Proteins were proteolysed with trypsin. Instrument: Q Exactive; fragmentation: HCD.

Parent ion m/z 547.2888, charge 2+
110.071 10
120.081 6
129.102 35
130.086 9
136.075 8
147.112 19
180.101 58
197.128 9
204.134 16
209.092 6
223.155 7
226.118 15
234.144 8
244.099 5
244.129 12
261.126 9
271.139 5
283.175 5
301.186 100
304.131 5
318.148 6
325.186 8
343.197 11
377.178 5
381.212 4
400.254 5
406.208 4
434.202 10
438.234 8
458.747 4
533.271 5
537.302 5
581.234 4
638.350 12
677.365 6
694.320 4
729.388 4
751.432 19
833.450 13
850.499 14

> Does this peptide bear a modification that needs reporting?
Yes, it carries oxidation on M2.

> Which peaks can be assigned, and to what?
147.112 y1+; 204.134 y2+; 301.186 y3+; 400.254 y4+; 677.365 y6+; 833.450 y8+; 261.126 b2+; 318.148 b3+; 694.320 b6+; 129.102 y1-H2O+; 130.086 y1-NH3+; 283.175 y3-H2O+; 197.128 b2-CH4SO+; 729.388 b7-CH4SO+; 271.139 int GVN; 304.131 int M(ox)GV; 377.178 int VNY; 434.202 int GVNY; 136.075 imm Y

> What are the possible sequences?
IM(ox)GVNYVPGK - 99%
Another precursor seems to contribute: DKVITVGFSK/2 at m/z 547.32, with 234.144 y2+; 244.129 b2+; 343.197 b3+; 381.212 y3+; 438.234 y4+; 537.302 y5+; 638.350 y6+; 751.432 y7+; 850.499 y8+